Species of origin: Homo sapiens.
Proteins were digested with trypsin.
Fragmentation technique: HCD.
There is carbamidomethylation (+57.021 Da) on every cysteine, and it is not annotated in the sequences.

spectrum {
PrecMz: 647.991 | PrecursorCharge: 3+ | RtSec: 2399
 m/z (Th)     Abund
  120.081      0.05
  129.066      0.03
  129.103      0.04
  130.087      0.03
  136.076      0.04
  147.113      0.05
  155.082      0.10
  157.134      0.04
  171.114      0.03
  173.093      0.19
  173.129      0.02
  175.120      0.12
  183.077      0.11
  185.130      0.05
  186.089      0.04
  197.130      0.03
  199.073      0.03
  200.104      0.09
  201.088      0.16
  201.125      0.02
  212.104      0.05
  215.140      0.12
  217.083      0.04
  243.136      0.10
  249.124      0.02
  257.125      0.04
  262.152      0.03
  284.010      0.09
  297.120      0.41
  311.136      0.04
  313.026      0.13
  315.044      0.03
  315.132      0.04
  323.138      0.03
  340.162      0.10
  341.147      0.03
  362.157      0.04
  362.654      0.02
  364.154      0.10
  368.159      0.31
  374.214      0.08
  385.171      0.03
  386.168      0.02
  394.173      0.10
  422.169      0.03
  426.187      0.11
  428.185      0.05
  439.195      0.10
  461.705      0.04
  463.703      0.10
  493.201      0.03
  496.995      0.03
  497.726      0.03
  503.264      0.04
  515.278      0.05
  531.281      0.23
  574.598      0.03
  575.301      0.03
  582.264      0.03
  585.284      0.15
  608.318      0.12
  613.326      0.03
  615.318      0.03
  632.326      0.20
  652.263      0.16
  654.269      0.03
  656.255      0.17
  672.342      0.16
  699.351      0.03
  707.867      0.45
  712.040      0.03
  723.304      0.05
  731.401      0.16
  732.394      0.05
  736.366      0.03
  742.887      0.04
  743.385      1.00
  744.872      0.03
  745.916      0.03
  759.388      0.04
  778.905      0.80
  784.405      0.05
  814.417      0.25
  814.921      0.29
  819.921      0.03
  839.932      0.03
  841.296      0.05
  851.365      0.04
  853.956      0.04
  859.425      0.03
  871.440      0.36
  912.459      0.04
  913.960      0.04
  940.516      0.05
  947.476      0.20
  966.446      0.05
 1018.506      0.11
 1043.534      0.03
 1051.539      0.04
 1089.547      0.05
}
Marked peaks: 175.120 (y1), 374.214 (y3), 503.264 (y4), 515.278 (y8^2+), 608.318 (y9^2+), 672.342 (y10^2+), 707.867 (y11^2+), 743.385 (y12^2+), 778.905 (y13^2+), 814.417 (y14^2+), 871.440 (y15^2+), 201.088 (b2), 315.132 (b3), 386.168 (b4), 699.351 (y11-NH3^2+), 183.077 (b2-H2O), 297.120 (b3-H2O), 368.159 (b4-H2O), 439.195 (b5-H2O), 173.093 (a2), 186.089 (int(AN)), 200.104 (int(AQ)), 215.140 (int(LE-CO)), 243.136 (int(LE)), 257.125 (int(ANA)), 814.921 (y14^2+ isotope)
Candidate: EANAAAAQWRQ[+0.9840]QLEAQR
ID confidence: 55%
Competing matches: EANAAAAQWRQQ[+0.9840]LEAQR [45%]
The fragments leave the site open.
Protein match: Homer protein homolog 3 (HOMER3, Q9NSC5)
Organism: Homo sapiens